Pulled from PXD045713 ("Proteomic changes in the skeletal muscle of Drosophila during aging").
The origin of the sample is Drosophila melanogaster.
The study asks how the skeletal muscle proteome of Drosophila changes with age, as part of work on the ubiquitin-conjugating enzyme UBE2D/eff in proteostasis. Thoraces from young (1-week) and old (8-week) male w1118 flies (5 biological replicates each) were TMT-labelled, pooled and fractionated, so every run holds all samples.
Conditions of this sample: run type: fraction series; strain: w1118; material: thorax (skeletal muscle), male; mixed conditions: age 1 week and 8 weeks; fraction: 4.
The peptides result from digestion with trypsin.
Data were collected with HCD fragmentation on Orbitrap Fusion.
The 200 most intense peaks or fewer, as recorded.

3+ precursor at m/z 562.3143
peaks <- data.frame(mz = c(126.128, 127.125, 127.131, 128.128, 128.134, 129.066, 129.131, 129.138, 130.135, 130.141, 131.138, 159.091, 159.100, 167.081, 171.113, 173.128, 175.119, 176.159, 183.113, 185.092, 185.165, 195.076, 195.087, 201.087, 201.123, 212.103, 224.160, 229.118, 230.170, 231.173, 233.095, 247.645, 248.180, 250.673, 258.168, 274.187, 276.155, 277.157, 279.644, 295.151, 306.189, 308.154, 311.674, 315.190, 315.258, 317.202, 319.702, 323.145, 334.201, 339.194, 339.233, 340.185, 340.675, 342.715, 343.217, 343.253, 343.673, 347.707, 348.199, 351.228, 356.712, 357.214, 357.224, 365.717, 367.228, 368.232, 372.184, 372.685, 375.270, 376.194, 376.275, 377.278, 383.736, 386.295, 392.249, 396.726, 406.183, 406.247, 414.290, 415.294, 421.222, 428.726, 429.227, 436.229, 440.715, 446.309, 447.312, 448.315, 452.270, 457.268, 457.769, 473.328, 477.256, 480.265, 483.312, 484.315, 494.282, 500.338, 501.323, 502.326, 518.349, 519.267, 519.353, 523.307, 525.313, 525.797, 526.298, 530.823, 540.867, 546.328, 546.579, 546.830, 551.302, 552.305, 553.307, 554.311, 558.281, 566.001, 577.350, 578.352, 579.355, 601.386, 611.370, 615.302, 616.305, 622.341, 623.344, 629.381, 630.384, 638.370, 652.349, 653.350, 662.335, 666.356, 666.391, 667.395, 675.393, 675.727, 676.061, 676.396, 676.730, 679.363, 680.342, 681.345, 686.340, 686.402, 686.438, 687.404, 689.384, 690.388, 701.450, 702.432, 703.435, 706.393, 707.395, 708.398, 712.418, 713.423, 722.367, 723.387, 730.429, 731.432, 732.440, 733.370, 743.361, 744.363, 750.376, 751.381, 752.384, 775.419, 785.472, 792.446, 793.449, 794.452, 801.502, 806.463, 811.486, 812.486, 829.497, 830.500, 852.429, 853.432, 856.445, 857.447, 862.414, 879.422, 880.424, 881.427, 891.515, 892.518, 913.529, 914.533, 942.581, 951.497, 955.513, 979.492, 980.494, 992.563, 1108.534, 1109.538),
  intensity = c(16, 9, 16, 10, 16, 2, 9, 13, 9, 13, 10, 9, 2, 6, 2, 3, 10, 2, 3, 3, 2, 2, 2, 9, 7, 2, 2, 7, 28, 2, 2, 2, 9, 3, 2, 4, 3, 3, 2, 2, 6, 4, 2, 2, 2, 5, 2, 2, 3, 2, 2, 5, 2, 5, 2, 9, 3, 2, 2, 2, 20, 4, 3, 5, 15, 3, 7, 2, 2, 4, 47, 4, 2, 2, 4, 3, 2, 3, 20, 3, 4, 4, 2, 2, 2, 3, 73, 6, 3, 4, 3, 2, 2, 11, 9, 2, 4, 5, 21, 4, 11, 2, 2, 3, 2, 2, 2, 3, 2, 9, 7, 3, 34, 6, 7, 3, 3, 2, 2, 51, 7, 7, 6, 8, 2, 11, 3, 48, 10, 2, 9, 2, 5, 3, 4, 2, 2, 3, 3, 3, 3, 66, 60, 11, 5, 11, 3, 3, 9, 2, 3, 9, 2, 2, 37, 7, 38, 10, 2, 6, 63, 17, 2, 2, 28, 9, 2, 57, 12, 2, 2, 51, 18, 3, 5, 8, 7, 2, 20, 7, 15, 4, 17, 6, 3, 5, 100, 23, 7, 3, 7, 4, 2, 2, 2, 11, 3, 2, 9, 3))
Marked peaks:
m/z 175.12: y1 +R
m/z 274.19: y2 +V
m/z 421.22: y3 +M(+15.99)
m/z 558.28: y4 +H
m/z 279.64: y4^2
m/z 615.30: y5 +G
m/z 308.15: y5^2
m/z 686.34: y6 +A
m/z 343.67: y6^2
m/z 743.36: y7 +G
m/z 372.18: y7^2
m/z 856.45: y8 +L
m/z 428.73: y8^2
m/z 955.51: y9 +V
m/z 343.25: b1 +(+229.16)-L
m/z 414.29: b2 +A
m/z 501.32: b3 +S
m/z 629.38: b4 +Q
m/z 730.43: b5 +T
m/z 829.50: b6 +V
m/z 942.58: b7 +L
m/z 357.22: y3-CH4SO
m/z 494.28: y4-CH4SO
m/z 247.65: y4-CH4SO^2
m/z 551.30: y5-CH4SO
m/z 276.16: y5-CH4SO^2
m/z 622.34: y6-CH4SO
m/z 311.67: y6-CH4SO^2
m/z 679.36: y7-CH4SO
m/z 340.19: y7-CH4SO^2
m/z 792.45: y8-CH4SO
m/z 396.73: y8-CH4SO^2
m/z 891.52: y9-CH4SO
m/z 992.56: y10-CH4SO
m/z 483.31: b3-H2O
m/z 611.37: b4-H2O
m/z 712.42: b5-H2O
m/z 811.49: b6-H2O
m/z 315.26: a1
m/z 386.30: a2
m/z 473.33: a3
m/z 601.39: a4
m/z 702.43: a5
m/z 801.50: a6
m/z 323.15: internal-GAGH
m/z 230.17: whole tag
m/z 126.13: reporter
m/z 127.13: reporter
m/z 127.13: reporter
m/z 128.13: reporter
m/z 128.13: reporter
m/z 129.13: reporter
m/z 129.14: reporter
m/z 130.14: reporter
m/z 130.14: reporter
m/z 131.14: reporter
m/z 231.17: whole tag 13C
m/z 372.69: y7^2 13C
m/z 415.29: b2 13C
m/z 429.23: y8^2 13C
m/z 484.32: b3-H2O 13C
m/z 502.33: b3 13C
m/z 552.31: y5-CH4SO 13C
m/z 616.31: y5 13C
m/z 623.34: y6-CH4SO 13C
m/z 630.38: b4 13C
m/z 703.44: a5 13C
m/z 713.42: b5-H2O 13C
m/z 731.43: b5 13C
m/z 732.44: b5 13C2
m/z 744.36: y7 13C
m/z 793.45: y8-CH4SO 13C
m/z 794.45: y8-CH4SO 13C2
m/z 812.49: b6-H2O 13C
m/z 830.50: b6 13C
m/z 857.45: y8 13C
m/z 892.52: y9-CH4SO 13C
Possible sequences:
- (+229.16)-LASQTVLGAGHM(+15.99)VR (confidence 0.99)
Modified residues: a TMT 6/10/11-plex tag on the N-terminus and oxidation on M12 | Molecular formula: C69[13C]4H126N21[15N]O21S | Calculated monoisotopic mass: 1683.9293 Da | Intensity explained: 47% | Cleavages seen: 13 of 13 | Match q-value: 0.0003 | Protein match: Pyrroline-5-carboxylate reductase (P5cr-2, Q9VEJ3) | Protein positions: 205-218 | Observed mass: 1683.921 Da | Stretches of unproven order: none